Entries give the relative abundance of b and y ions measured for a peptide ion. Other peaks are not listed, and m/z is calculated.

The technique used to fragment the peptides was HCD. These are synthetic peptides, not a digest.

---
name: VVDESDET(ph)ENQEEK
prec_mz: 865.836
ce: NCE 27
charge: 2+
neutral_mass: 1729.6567
ions:
  147.113: 22  # y1
  199.144: 100  # b2
  276.155: 26  # y2
  314.171: 64  # b3
  405.198: 29  # y3
  443.214: 31  # b4
  530.246: 14  # b5
  533.257: 23  # y4
  644.732: 13  # y10++
  645.273: 17  # b6
  647.299: 53  # y5
  766.767: 29  # y12++
  774.315: 15  # b7
  776.342: 29  # y6
  816.301: 16  # y13++
  957.356: 31  # y7
  1084.372: 5  # b9
  1086.399: 21  # y8
  1201.426: 51  # y9
  1288.458: 90  # y10
  1417.500: 20  # y11
  1455.516: 4  # b12
  1532.527: 74  # y12

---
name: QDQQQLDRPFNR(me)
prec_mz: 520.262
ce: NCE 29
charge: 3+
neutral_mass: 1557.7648
ions:
  189.135: 18  # y1
  244.093: 21  # b2
  274.153: 5  # y4++
  352.204: 49  # y5++
  372.151: 14  # b3
  409.717: 47  # y6++
  466.259: 90  # y7++
  530.288: 100  # y8++
  547.299: 22  # y4
  594.318: 61  # y9++
  658.347: 61  # y10++
  715.860: 42  # y11++

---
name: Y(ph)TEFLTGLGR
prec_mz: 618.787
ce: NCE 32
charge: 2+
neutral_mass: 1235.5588
ions:
  175.119: 5  # y1
  232.140: 21  # y2
  345.085: 43  # b2
  345.224: 6  # y3
  402.246: 50  # y4
  474.127: 18  # b3
  503.294: 100  # y5
  616.378: 79  # y6
  621.196: 8  # b4
  734.280: 2  # b5
  763.446: 84  # y7
  835.327: 1  # b6
  892.489: 55  # y8
  993.536: 6  # y9

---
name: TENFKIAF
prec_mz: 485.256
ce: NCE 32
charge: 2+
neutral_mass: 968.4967
ions:
  166.086: 100  # y1
  231.098: 90  # b2
  237.123: 25  # y2
  345.140: 25  # b3
  478.302: 35  # y4
  492.209: 20  # b4
  620.304: 8  # b5
  625.371: 23  # y5
  733.388: 19  # b6
  739.414: 34  # y6
  804.425: 16  # b7

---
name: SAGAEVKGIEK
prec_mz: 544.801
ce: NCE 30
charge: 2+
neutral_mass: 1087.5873
ions:
  147.113: 21  # y1
  159.076: 35  # b2
  216.098: 28  # b3
  276.155: 10  # y2
  287.135: 11  # b4
  337.216: 1  # y6++
  389.239: 2  # y3
  401.737: 4  # y7++
  416.178: 8  # b5
  437.256: 12  # y8++
  446.261: 21  # y4
  465.766: 100  # y9++
  501.285: 35  # y10++
  515.246: 5  # b6
  574.356: 21  # y5
  643.341: 1  # b7
  673.424: 26  # y6
  700.362: 4  # b8
  802.467: 33  # y7
  813.446: 10  # b9
  873.504: 10  # y8
  930.525: 56  # y9
  942.489: 11  # b10
  1001.563: 1  # y10

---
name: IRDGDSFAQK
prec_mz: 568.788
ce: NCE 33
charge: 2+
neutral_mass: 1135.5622
ions:
  147.113: 43  # y1
  270.192: 4  # b2
  275.171: 15  # y2
  346.208: 9  # y3
  396.188: 8  # b7++
  557.268: 35  # b5
  580.309: 12  # y5
  644.300: 34  # b6
  791.368: 60  # b7
  862.405: 100  # b8
  867.384: 9  # y8
  990.464: 49  # b9

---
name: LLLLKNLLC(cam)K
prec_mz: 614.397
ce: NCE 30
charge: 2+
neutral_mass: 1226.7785
ions:
  147.113: 21  # y1
  227.175: 97  # b2
  307.143: 38  # y2
  340.259: 27  # b3
  420.228: 22  # y3
  444.770: 13  # y7++
  501.312: 37  # y8++
  533.312: 31  # y4
  775.449: 62  # y6
  888.534: 44  # y7
  1001.618: 100  # y8

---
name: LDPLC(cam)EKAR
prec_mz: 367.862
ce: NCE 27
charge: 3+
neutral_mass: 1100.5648
ions:
  175.119: 4  # y1
  229.118: 15  # b2
  246.156: 4  # y2
  326.171: 1  # b3
  332.166: 10  # y5++
  374.251: 6  # y3
  388.708: 22  # y6++
  437.234: 100  # y7++
  494.748: 8  # y8++
  503.294: 11  # y4
  663.324: 45  # y5
  776.408: 17  # y6

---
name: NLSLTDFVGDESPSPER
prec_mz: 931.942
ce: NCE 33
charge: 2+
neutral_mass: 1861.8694
ions:
  175.119: 27  # y1
  228.134: 68  # b2
  315.166: 20  # b3
  401.214: 21  # y3
  488.246: 5  # y4
  585.299: 38  # y5
  644.325: 4  # b6
  672.331: 40  # y6
  791.393: 5  # b7
  801.374: 39  # y7
  890.462: 3  # b8
  916.401: 15  # y8
  973.422: 100  # y9
  1072.491: 41  # y10
  1219.559: 33  # y11
  1334.586: 28  # y12
  1435.634: 41  # y13
  1548.718: 13  # y14
  1635.750: 15  # y15

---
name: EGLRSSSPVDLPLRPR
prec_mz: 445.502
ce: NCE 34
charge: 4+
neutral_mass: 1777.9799
ions:
  175.119: 5  # y1
  272.172: 6  # y2
  319.708: 25  # y5++
  354.885: 26  # y9+++
  376.250: 100  # y6++
  433.764: 58  # y7++
  483.298: 52  # y8++
  531.646: 2  # y14+++
  531.825: 82  # y9++
  541.357: 2  # y4
  550.653: 7  # y15+++
  575.341: 8  # y10++
  618.857: 1  # y11++
  630.321: 2  # b6
  638.410: 14  # y5
  662.373: 1  # y12++
  717.353: 6  # b7
  751.494: 3  # y6
  866.521: 4  # y7
  965.589: 1  # y8

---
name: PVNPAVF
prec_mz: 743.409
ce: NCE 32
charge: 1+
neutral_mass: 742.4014
ions:
  197.128: 26  # b2
  265.155: 13  # y2
  311.171: 100  # b3
  408.224: 18  # b4
  433.245: 46  # y4
  479.261: 55  # b5
  547.287: 6  # y5
  578.330: 21  # b6

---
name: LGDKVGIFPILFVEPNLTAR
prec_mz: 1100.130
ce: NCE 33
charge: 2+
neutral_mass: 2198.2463
ions:
  171.113: 3  # b2
  175.119: 7  # y1
  286.140: 6  # b3
  347.204: 3  # y3
  414.235: 22  # b4
  460.288: 1  # y4
  513.303: 40  # b5
  570.325: 22  # b6
  671.383: 37  # y6
  683.409: 35  # b7
  800.426: 12  # y7
  813.469: 2  # b15++
  830.477: 32  # b8
  899.495: 10  # y8
  927.530: 1  # b9
  957.564: 3  # y17++
  1040.614: 5  # b10
  1046.563: 21  # y9
  1153.698: 3  # b11
  1159.647: 19  # y10
  1272.731: 6  # y11
  1369.784: 100  # y12
  1516.852: 47  # y13
  1629.936: 5  # y14
  1686.958: 22  # y15
  1786.026: 4  # y16